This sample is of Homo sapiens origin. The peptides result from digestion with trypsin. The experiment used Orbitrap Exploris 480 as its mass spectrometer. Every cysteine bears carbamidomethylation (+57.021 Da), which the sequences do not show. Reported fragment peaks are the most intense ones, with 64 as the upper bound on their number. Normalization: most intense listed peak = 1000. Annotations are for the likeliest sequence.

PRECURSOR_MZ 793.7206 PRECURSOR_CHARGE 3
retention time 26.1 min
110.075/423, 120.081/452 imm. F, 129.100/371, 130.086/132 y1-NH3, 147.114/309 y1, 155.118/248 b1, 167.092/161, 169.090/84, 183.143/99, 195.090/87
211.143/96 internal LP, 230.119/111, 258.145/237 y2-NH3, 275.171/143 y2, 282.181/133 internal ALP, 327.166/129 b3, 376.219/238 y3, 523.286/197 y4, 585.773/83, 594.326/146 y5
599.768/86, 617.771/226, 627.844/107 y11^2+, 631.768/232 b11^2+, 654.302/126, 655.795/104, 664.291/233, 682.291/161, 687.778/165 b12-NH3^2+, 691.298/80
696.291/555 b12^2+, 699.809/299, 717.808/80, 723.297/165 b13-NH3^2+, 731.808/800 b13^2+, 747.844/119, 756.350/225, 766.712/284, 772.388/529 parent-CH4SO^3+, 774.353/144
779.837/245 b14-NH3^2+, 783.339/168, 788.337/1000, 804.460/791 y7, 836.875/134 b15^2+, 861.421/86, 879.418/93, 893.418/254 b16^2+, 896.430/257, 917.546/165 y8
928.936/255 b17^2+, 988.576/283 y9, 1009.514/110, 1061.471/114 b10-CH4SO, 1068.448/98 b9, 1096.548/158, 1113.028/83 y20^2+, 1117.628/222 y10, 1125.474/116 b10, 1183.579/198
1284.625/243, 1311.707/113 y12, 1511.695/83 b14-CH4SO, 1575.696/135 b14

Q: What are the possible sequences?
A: [Delta:H(2)C(2)]-KGDTFSCM[Oxidation]VGHEALPLAFTQK (90%)